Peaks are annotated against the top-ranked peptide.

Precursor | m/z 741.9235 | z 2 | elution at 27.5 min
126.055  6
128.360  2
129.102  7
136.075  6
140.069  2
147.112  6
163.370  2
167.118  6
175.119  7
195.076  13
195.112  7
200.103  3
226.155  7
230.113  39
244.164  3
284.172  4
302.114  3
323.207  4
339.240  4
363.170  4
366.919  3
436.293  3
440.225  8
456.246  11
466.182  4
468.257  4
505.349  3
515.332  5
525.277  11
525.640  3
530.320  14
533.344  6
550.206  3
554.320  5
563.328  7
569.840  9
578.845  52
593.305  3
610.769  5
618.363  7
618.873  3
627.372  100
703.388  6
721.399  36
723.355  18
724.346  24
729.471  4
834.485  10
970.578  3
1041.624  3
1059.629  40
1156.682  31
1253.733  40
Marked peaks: y1 at 147.112, y2 at 284.172, y4 at 468.257, y5 at 525.277, y7 at 721.399, y8 at 834.485, y10 at 1059.629, y10 2+ at 530.320, y11 at 1156.682, y11 2+ at 578.845, y12 at 1253.733, y12 2+ at 627.372, b2 at 230.113, y1-H2O at 129.102, y7-H2O at 703.388, y10-H2O at 1041.624, y11-H2O 2+ at 569.840, y12-H2O 2+ at 618.363, int. PP-CO at 167.118, int. PP at 195.112, int. PK at 226.155, int. PPK at 323.207, int. PKL at 339.240, int. PPKL at 436.293, int. PPPKL at 533.344
Best hit: TQPPPKLPVGPSHK (confidence 0.99)
Error: -2.0 ppm
Bonds covered: 9 of 13
Protein's organism: Homo sapiens
Observed mass: 1481.832 Da

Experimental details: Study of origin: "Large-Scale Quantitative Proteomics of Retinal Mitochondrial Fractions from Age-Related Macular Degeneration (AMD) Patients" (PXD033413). The sample was sourced from Homo sapiens. Sample details: material: retinal pigment epithelium, organelle-enriched fraction; clinical group: early AMD (Minnesota Grading System stage 2). Enzymatic digestion was performed using trypsin. Tandem mass spectra were obtained on Orbitrap Fusion Lumos.